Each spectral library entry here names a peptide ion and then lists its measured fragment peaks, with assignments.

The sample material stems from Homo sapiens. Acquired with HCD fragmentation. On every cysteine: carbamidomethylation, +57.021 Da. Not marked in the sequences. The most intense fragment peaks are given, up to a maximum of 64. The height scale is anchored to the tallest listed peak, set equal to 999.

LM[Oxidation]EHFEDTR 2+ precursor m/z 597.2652
276.1658   999 y2
565.2656   389 parent-CH4SO++
918.3647   281 b7
933.4028   238 y7
854.3660   231 b7-CH4SO
667.3033   227 y5
804.3608   173 y6
180.1011   150
402.6843   113 y6++
540.7238   103 y8++
529.2033   78 internal HFED
261.1263   70 b2
520.2342   68 y4
175.1186   65 y1
808.4234   65
919.3524   64
508.7261   62 y8-CH4SO++
467.2020   57 y7++
979.4293   55
658.2413   52
458.1992   52 y7-H2O++
185.1636   49
110.0710   49 H immonium
197.1270   47 b2-CH4SO
527.2234   46 b4
357.0641   45
267.1066   45 internal EH
588.2616   42 parent-H2O++
541.2189   38
499.2289   37 a4
834.3577   30
805.3788   22
610.2950   21 b5-CH4SO
259.1384   20 y2-NH3
463.2298   20 b4-CH4SO
509.2205   19 b4-H2O
836.3579   19
169.1331   18
1016.4282   18
391.1910   17 y3
640.2332   17
249.0962   17 internal EH-H2O
556.2649   17
326.1680   16 b3-CH4SO
521.7128   16
741.2704   16
583.3293   15
147.1116   15
244.1004   15
435.2330   15
960.4052   15
136.0748   14
356.0677   14
582.2961   14
543.7386   14
390.1668   13 b3
803.3276   13 b6
915.3922   13 y7-H2O
588.7710   12
522.9852   12
129.1015   12
484.2774   11
530.2197   11
398.2495   11
Estimated confidence: confident

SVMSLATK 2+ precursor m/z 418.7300
159.1124   999 a2
650.3519   878 y6
519.3124   232 y5
187.1072   211 b2
632.3370   189 y6-H2O
248.1597   147 y2
319.1965   96 y3
120.0807   96
149.0229   87
177.1017   80
129.1019   78 y1-H2O
114.0913   68
432.2802   63 y4
147.1125   59 y1
314.1519   57 internal MSL-H2O
332.1624   54 internal MSL
175.1186   48
531.2869   43
508.2357   38
136.0754   38
403.1996   38 internal MSLA
416.2582   38
130.0860   37 y1-NH3
528.7916   36
201.1228   36 internal SL
621.3172   36
216.0971   32
355.1962   28
437.1977   28
230.1487   27 y2-H2O
486.2397   23
171.1487   23
409.7086   23
504.2478   22
110.0713   22
497.2821   21
642.3132   21
272.1572   20 internal SLA
498.2631   20
219.0790   20 internal MS
501.3033   19 y5-H2O
373.2076   19 internal SLAT
301.1862   18 y3-H2O
741.4113   18
564.3135   18
228.1334   18
438.1642   17
205.0965   16
325.6791   16 y6++
203.1204   16
471.2776   15
350.2149   15
737.4135   15
173.1278   14 internal SL-CO
288.2020   14
251.1491   13
155.1173   13
375.2057   13
578.8264   13
328.1918   13
201.0684   13 internal MS-H2O
468.2244   12
749.4160   12 y7
578.3236   12
Estimated confidence: confident